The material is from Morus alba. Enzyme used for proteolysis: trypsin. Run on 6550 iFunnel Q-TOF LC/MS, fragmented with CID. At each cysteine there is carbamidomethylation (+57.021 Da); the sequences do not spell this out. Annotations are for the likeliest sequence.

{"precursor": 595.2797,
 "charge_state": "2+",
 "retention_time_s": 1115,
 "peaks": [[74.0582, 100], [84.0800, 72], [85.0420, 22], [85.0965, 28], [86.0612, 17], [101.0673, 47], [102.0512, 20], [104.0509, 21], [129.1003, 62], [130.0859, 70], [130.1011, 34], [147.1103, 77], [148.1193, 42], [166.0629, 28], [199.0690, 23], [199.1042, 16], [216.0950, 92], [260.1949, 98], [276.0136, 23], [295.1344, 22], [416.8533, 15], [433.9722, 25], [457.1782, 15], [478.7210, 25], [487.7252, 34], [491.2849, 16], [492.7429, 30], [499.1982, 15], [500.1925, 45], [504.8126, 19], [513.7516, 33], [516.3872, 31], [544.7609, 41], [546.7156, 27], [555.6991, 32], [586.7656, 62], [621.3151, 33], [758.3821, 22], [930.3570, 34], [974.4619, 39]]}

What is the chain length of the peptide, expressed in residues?
It contains 10 residues.

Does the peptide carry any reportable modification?
No reportable modification.

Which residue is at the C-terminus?
Residue: lysine (K).

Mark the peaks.
147.11,y1
260.19,y2
621.32,y5
758.38,y6
974.46,y8
487.73,y8^2
544.76,y9^2
216.10,b2
930.36,b8
129.10,y1-H2O
130.09,y1-NH3
478.72,y8-H2O^2
199.07,b2-NH3
457.18,b8-NH3^2
74.06,a1
586.77,precursor-NH3^2
84.08,K-NH3 immonium
104.05,M immonium

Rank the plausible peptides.
TNSEHMTELK (99%)

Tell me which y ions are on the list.
y1, y2, y5, y6, y8 and y9.

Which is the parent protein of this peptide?
Chalcone synthase 3 (CHS3, A0A0M3STX2), residues 50 to 59; the same sequence is also encoded elsewhere (other genes: 1).

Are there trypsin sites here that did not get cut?
Count: 0.

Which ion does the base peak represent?
The ion at m/z 74.0582 is a1, corresponding to the first residue (T), charge 1+, minus CO.